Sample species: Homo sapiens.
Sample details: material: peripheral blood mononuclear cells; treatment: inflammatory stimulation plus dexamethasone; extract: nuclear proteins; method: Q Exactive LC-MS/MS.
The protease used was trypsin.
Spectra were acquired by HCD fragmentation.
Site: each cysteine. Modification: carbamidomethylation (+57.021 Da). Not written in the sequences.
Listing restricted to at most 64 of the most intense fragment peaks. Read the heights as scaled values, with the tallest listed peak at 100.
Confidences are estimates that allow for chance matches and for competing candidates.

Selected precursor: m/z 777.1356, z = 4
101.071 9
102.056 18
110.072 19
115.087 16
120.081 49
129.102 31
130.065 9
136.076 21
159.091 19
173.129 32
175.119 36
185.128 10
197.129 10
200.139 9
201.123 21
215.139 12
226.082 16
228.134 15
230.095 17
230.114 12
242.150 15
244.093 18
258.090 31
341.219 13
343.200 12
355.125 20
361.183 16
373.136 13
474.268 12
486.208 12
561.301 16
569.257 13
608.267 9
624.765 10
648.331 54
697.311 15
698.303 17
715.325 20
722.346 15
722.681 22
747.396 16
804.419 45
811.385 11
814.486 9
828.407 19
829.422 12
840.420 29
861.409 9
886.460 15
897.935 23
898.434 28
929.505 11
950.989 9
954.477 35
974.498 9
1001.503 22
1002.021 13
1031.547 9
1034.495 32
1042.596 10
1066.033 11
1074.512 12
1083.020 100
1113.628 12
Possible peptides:
1) ENEITGALLPCLDESRFENLGVSSLGER (99%)
Modifications: only the fixed ones
Theoretical neutral mass: 3104.5084 Da
Mass error: +1.6 ppm
Explained intensity: 75%
Bonds covered: 17 of 27
Protein's organism: Homo sapiens
Measured neutral mass: 3104.513 Da
Order not shown by the fragments: E1-N2, I4-A7, E14-E18, N19-L20, G26-E27
Fragment assignments: 102.056 is a1, 120.081 is Imm-F, 173.129 is int. SL-CO, 175.119 is y1, 185.128 is int. AL, 197.129 is int. IT-H2O, 200.139 is int. NL-CO, 201.123 is int. SL, 215.139 is int. IT, 226.082 is b2-H2O, 228.134 is int. NL, 230.095 is int. PC-CO, 230.114 is int. TGA, 242.150 is int. GAL, 244.093 is b2, 258.090 is int. PC, 343.200 is int. ITGA, 355.125 is b3-H2O, 361.183 is y3, 373.136 is b3, 474.268 is y4, 561.301 is y5, 569.257 is b5-H2O, 648.331 is y6, 697.311 is b7-H2O, 698.303 is b7-NH3, 715.325 is b7, 722.346 is y19^3, 722.681 is y19^3 iso1, 747.396 is y7, 804.419 is y8, 811.385 is b8-NH3, 828.407 is b8, 840.420 is y15^2, 897.935 is y16^2, 898.434 is y16^2 iso1, 954.477 is y17^2, 1031.547 is y10, 1034.495 is y18^2, 1074.512 is y19-NH3^2, 1083.020 is y19^2